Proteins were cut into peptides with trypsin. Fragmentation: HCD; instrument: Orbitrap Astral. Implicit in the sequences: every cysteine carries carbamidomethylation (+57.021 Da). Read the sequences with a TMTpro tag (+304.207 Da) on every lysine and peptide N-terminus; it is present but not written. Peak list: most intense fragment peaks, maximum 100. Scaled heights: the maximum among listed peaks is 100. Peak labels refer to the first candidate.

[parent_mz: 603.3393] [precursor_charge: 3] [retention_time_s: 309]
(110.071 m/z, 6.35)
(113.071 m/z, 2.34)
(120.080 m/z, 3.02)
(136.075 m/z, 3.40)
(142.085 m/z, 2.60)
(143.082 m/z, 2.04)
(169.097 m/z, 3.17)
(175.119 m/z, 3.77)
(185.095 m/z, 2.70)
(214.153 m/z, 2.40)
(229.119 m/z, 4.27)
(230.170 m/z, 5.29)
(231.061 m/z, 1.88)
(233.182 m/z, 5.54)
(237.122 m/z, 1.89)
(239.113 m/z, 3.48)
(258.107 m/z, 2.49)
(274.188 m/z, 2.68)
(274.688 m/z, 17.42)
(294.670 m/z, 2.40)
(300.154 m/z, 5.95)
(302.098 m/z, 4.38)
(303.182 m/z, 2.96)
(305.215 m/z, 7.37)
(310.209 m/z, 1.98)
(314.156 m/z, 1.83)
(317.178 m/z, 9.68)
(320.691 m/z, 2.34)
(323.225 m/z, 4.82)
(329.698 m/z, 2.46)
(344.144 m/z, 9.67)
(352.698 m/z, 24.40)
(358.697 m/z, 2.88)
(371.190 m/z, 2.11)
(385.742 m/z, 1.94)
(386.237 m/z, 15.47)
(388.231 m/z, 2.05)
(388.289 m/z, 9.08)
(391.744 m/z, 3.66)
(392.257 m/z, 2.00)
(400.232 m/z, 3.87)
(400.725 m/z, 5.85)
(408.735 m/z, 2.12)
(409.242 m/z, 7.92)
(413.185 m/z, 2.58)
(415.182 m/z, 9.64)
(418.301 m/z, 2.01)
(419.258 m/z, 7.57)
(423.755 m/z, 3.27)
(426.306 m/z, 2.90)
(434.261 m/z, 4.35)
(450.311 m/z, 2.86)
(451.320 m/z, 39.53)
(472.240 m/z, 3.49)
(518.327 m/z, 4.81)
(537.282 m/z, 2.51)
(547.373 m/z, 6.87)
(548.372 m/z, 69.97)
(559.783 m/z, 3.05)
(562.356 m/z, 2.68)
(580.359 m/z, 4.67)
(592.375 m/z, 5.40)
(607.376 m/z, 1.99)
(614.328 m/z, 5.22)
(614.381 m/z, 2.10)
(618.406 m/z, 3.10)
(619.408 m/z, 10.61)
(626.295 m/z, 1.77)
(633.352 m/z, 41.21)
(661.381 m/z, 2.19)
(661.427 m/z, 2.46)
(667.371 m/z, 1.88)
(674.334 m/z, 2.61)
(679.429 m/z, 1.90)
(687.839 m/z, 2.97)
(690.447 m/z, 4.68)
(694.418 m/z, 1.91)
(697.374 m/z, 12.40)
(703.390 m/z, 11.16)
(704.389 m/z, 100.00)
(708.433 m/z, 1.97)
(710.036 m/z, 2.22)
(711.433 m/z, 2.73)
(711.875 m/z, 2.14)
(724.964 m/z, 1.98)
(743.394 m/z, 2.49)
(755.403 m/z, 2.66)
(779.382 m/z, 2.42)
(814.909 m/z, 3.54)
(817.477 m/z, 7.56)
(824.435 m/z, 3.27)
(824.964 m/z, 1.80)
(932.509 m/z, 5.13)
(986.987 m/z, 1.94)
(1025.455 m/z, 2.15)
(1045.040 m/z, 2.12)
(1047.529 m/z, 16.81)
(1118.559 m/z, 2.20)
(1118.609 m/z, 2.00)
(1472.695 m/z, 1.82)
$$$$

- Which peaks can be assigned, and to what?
  451.320,y1
548.372,y2
274.688,y2²⁺
619.408,y3
310.209,y3²⁺
690.447,y4
419.258,b1
518.327,b2
633.352,b3
704.389,b4
817.477,b5
932.509,b6
1047.529,b7
1118.559,b8
143.082,internal-AA
169.097,internal-AP
229.119,internal-ID
231.061,internal-DD
258.107,internal-DAA
300.154,internal-DAI
302.098,internal-DDA
344.144,internal-IDD
415.182,internal-DAID
305.215,whole tag

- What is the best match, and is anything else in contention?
  - NVDAIDDAAAPK [very high]